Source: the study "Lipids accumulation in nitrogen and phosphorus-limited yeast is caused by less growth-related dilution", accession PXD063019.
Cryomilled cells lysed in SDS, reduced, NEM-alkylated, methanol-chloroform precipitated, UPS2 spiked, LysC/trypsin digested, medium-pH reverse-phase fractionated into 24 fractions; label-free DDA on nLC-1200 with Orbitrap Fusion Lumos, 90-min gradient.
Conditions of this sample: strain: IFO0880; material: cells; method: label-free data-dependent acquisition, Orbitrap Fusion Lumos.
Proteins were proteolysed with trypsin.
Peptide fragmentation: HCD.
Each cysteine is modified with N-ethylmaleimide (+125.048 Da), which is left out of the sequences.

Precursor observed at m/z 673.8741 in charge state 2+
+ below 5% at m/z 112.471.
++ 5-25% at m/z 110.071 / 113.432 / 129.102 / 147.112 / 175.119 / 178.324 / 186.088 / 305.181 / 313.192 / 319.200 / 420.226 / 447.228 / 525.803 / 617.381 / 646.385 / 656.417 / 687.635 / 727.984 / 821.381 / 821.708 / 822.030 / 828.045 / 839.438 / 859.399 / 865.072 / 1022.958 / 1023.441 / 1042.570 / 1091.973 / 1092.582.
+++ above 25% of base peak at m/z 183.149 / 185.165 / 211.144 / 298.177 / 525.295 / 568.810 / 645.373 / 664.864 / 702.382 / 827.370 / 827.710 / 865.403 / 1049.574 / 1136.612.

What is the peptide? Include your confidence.
PISPLHPSNVSAK
Certainty: 99%

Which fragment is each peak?
110.071 imm(H)
129.102 y1-H2O
147.112 y1
183.149 a2
211.144 b2
298.177 b3
305.181 y3
420.226 y8²⁺
525.295 y10²⁺
568.810 y11²⁺
617.381 a6
645.373 b6
664.864 p-H2O²⁺
702.382 y7
839.438 y8
1042.570 b10
1049.574 y10
1136.612 y11

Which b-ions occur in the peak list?
b2, b3, b6 and b10.

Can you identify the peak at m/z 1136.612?
The peak at m/z 1136.612 is assigned to y11, which represents the last 11 residues (SPLHPSNVSAK), charge 1+.